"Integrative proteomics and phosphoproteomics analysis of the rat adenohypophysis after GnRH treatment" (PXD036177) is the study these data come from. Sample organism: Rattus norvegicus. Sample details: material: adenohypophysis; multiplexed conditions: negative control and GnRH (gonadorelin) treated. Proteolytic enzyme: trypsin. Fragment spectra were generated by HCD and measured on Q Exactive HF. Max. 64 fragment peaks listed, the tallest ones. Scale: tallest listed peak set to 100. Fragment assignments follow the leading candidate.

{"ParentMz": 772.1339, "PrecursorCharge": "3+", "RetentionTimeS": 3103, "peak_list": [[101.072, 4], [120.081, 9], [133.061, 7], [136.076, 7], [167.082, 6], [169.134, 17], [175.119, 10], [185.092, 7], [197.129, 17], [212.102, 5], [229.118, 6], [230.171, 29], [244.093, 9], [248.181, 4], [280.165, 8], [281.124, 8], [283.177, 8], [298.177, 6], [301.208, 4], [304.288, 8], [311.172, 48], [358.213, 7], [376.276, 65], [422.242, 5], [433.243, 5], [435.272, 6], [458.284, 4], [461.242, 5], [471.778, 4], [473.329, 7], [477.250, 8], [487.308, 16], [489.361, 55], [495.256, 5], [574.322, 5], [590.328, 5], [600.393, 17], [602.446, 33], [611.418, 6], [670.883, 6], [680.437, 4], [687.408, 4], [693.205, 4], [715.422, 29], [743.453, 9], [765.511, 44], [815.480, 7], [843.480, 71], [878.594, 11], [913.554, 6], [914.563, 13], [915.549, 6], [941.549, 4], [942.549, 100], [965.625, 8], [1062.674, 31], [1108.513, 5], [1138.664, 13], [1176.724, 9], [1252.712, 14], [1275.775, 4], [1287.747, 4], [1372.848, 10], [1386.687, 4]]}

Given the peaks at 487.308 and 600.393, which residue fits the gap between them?
Spacing 113.085 -> leucine or isoleucine (L/I), residue mass 113.084.

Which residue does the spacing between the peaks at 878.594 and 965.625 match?
Observed 87.031, residue mass 87.032, matched to serine (S).

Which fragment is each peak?
942.549 b7 | 843.480 b6 | 376.276 y1 | 489.361 y2 | 311.172 int PVN | 765.511 y4 | 602.446 y3 | 1062.674 y7 | 715.422 b5 | 230.171 intact tag | 197.129 int VP | 169.134 int VP-CO | 600.393 b4 | 487.308 b3 | 1252.712 b10 | 1138.664 b9 | 878.594 y5 | 1372.848 y10 | 1176.724 y8 | 244.093 int DQ | 965.625 y6 | 280.165 int PSL-H2O | 136.076 imm. Y | 815.480 a6 | 185.092 int PS | 229.118 int LD | 298.177 int PSL | 167.082 int PS-H2O | 495.256 int PVNPS | 212.102 int NP | 574.322 int PSLYL | 461.242 int PSLY | 101.072 imm. Q | 687.408 int PSLYLI

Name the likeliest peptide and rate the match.
(tmt)-GTVLDQVPVNPSLYLIK(tmt)
Match probability: 0.99